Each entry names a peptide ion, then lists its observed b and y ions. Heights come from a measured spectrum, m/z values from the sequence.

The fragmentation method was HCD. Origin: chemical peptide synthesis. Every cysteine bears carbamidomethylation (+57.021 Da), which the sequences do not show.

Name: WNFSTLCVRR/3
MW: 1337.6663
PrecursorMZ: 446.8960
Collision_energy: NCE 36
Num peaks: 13
175.119 87 y1+
295.663 9 y4++
301.130 10 b2+
352.205 18 y5++
402.729 41 y6++
430.288 4 y3+
446.245 91 y7++
519.779 89 y8++
576.801 100 y9++
590.319 19 y4+
703.403 3 y5+
804.451 7 y6+
891.483 14 y7+

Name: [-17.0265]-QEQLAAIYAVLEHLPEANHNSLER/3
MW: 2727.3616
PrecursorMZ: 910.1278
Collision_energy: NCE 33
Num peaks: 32
175.119 4 y1+
241.082 10 b2+
369.140 100 b3+
482.225 42 b4+
504.278 2 y4+
535.255 1 y9++
553.262 38 b5+
583.781 4 y10++
618.321 2 y5+
624.299 17 b6+
640.323 2 y11++
708.853 6 y12++
737.383 3 b7+
755.379 2 y6+
773.374 3 y13++
829.916 5 y14++
869.422 2 y7+
879.450 5 y15++
914.969 7 y16++
940.460 3 y8+
987.502 1 b18++
996.500 19 y17++
1053.042 10 y18++
1069.502 1 y9+
1088.561 19 y19++
1124.079 12 y20++
1166.555 41 y10+
1180.621 2 y21++
1279.639 8 y11+
1416.698 6 y12+
1545.740 3 y13+
1658.824 2 y14+

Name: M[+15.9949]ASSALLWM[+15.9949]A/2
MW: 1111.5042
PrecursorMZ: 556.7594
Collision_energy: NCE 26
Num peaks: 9
219.080 32 b2+
237.090 100 y2+
306.112 9 b3+
423.170 54 y3+
464.181 16 b5+
536.254 12 y4+
577.265 40 b6+
690.349 78 b7+
876.428 27 b8+

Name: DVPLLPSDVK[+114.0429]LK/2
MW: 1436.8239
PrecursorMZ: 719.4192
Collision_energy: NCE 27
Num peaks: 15
147.113 1 y1+
215.103 4 b2+
312.155 12 b3+
425.239 22 b4+
450.761 5 y7++
502.335 3 y3+
507.303 11 y8++
538.324 18 b5+
601.403 3 y4+
612.372 100 y10++
803.462 2 y6+
900.515 99 y7+
1013.599 14 y8+
1126.683 3 y9+
1223.736 6 y10+

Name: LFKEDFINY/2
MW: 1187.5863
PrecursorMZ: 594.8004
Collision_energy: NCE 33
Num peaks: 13
182.081 79 y1+
261.160 16 b2+
296.124 62 y2+
389.255 6 b3+
390.700 3 b6++
409.208 2 y3+
518.297 20 b4+
633.324 75 b5+
780.393 100 b6+
893.477 36 b7+
928.441 24 y7+
1007.520 10 b8+
1075.510 7 y8+